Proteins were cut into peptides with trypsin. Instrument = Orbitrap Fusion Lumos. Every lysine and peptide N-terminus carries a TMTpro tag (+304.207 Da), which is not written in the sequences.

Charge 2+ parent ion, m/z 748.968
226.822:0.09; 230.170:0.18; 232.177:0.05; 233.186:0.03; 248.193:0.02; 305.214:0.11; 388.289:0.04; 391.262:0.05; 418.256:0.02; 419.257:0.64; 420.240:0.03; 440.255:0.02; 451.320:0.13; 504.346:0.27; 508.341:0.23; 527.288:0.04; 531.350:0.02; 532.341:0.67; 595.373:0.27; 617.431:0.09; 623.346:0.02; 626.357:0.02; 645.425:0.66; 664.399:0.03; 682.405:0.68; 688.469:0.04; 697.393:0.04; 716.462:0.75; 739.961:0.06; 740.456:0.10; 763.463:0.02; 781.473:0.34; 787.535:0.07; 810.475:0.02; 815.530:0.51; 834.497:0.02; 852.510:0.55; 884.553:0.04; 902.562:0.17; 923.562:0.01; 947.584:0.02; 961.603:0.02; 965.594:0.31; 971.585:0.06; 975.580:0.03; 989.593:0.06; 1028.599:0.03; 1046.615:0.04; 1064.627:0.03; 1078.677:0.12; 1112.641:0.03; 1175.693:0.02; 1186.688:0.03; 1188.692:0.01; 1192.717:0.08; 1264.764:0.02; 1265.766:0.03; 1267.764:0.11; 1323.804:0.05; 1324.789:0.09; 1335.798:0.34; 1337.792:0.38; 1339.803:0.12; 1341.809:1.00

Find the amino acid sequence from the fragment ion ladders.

The precursor is at m/z 748.968, its charge is 2+, and its neutral mass is 1495.921 Da.

The y series is read from the C-terminus and starts from water plus a proton (19.018):
y1 451.320: +432.302 = K(+304.21)
y2 508.341: +57.021 = G
y3 595.373: +87.032 = S
y4 682.405: +87.032 = S
y5 781.473: +99.068 = V
y6 852.510: +71.037 = A
y7 965.594: +113.084 = L/I
y8 1078.677: +113.083 = L/I
From the final y ion to the full peptide (MH+): 418.25 = N with the terminal +304.21

From the N-terminus, the b series, with one proton (1.007) as its origin:
b1 419.257: +418.250 = N with the terminal +304.21
b2 532.341: +113.084 = L/I
b3 645.425: +113.084 = L/I
b4 716.462: +71.037 = A
b5 815.530: +99.068 = V
b6 902.562: +87.032 = S
b7 989.593: +87.031 = S
b8 1046.615: +57.022 = G
Subtracting water and the last b ion from MH+: 432.30 = K(+304.21)

Assigned peptide NIIAVSSGK, theoretical mass 1495.922 Da. Telling L from I takes more than these masses.

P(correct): 0.99
Identified fragments:
- y1, 451.320
- y2, 508.341
- y3, 595.373
- y4, 682.405
- y5, 781.473
- y6, 852.510
- y7, 965.594
- y8, 1078.677
- b1, 419.257
- b2, 532.341
- b3, 645.425
- b4, 716.462
- b5, 815.530
- b6, 902.562
- b7, 989.593
- b8, 1046.615
- y4-H2O, 664.399
- y5-H2O, 763.463
- y6-H2O, 834.497
- y7-H2O, 947.584
- b6-H2O, 884.553
- b7-H2O, 971.585
- b8-H2O, 1028.599
- a1, 391.262
- a2, 504.346
- a3, 617.431
- a4, 688.469
- a5, 787.535
- a7, 961.603
- precursor-H2O(2+), 739.961
- precursor-NH3(2+), 740.456
- cleaved tag, 305.214